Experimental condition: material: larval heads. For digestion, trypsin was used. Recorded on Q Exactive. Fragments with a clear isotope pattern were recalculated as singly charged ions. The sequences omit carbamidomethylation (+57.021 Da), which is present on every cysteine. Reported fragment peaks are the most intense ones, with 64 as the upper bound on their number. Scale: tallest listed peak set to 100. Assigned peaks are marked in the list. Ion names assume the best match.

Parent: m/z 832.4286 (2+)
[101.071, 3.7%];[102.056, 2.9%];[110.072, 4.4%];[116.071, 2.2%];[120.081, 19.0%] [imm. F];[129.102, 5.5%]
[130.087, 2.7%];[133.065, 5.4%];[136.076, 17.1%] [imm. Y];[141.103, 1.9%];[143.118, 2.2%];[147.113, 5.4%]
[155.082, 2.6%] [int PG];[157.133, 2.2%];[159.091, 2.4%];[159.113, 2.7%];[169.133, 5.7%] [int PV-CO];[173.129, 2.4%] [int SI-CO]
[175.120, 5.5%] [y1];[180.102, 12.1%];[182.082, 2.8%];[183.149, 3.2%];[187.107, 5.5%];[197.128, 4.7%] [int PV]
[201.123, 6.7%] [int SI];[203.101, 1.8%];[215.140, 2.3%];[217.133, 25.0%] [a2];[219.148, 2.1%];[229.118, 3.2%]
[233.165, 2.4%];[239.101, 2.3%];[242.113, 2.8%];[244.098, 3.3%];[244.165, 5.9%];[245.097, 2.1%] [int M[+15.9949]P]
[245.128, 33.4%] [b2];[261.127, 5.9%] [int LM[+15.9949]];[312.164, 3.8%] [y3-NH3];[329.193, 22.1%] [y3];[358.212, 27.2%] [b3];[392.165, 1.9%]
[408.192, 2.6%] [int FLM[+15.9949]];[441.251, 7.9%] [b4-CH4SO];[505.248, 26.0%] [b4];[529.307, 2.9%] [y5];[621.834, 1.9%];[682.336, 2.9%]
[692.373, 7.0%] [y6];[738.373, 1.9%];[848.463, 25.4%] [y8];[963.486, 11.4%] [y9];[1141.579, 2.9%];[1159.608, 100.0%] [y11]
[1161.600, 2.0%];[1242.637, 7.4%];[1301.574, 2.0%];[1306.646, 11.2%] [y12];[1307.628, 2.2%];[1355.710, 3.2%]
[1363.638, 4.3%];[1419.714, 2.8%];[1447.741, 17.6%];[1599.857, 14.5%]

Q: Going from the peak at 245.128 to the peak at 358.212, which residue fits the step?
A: Difference 113.084, in line with leucine or isoleucine (L/I) (residue mass 113.084).

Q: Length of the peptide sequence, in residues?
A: 15 residues in total.

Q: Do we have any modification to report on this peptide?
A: Yes. Modification list: oxidation on M4.

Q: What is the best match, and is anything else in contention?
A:
1) PFLM[+15.9949]PVDGVYSIPGR | 99%

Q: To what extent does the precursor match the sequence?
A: Calculated m/z 832.4293 implies an error of -0.8 ppm.

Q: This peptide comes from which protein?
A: Elongation factor Tu (tufm, Q5BJ17), residues 252 to 266.

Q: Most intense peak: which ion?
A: m/z 1159.608 is labelled y11, which refers to the last 11 residues (PVDGVYSIPGR), charge 1+.